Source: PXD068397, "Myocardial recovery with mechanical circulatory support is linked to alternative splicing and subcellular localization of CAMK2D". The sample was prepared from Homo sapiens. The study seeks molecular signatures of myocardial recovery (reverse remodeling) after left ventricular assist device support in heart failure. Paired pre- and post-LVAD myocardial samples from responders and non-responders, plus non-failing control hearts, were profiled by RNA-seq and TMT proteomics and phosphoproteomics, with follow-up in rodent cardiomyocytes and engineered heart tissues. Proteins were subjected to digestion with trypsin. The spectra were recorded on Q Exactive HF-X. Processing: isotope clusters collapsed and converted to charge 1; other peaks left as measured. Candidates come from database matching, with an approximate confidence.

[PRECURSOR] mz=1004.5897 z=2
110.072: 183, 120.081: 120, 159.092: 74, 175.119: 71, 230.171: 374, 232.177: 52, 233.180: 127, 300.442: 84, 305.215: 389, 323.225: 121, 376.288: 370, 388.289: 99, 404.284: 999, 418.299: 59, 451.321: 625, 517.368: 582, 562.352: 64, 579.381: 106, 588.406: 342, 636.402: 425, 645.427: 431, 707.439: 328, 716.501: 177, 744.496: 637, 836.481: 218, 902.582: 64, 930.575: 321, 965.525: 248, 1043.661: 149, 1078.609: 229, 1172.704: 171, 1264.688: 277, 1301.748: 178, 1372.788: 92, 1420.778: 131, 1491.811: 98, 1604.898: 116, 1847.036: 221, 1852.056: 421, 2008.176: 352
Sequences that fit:
* (tmtpro)-VIAGVWLEEAGQK(tmtpro) (confident, 99%)
PTMs: a TMTpro tag on the N-terminus and a TMTpro tag on K13
Monoisotopic mass: 2007.1650 Da
Precursor error: -0.1 ppm
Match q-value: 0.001
Source protein: Plectin (PLEC, Q15149)
Neutral mass: 2007.165 Da
Cleavage: one end was not made by the enzyme
Order not shown by the fragments: none
Peak annotations: 451.32: y1; 579.38: y2; 636.40: y3; 707.44: y4; 836.48: y5; 965.53: y6; 1078.61: y7; 1264.69: y8; 1420.78: y10; 1491.81: y11; 1604.90: y12; 404.28: b1; 517.37: b2; 588.41: b3; 645.43: b4; 744.50: b5; 930.58: b6; 1043.66: b7; 1172.70: b8; 1301.75: b9; 1372.79: b10; 562.35: y2-NH3; 376.29: a1; 716.50: a5; 902.58: a6; 2008.18: parent; 159.09: Imm-W; 305.22: intact tag